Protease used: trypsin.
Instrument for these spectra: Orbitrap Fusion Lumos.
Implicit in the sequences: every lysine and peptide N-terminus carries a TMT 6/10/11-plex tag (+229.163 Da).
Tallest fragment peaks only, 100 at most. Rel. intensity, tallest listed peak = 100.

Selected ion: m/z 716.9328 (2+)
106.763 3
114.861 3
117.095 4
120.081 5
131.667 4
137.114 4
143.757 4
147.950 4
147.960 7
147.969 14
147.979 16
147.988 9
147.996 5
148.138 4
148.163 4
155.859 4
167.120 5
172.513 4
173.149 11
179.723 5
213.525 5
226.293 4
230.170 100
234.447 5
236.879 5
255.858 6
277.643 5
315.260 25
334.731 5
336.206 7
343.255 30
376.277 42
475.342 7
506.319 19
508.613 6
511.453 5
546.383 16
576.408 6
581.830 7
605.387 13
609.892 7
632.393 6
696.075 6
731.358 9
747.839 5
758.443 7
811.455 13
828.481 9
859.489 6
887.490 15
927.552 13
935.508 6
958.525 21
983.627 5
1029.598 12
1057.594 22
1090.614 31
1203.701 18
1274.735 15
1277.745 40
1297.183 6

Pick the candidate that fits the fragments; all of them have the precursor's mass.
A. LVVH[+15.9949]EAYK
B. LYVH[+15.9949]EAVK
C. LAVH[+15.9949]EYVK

B

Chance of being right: 0.90
Peak labels:
230.17: cleaved tag
315.26: a1
343.26: b1
376.28: y1
475.34: y2
506.32: b2
546.38: y3
605.39: b3
758.44: b4
811.46: y5-NH3
828.48: y5
859.49: a5
887.49: b5
927.55: y6
958.53: b6
1029.60: a7
1057.59: b7
1090.61: y7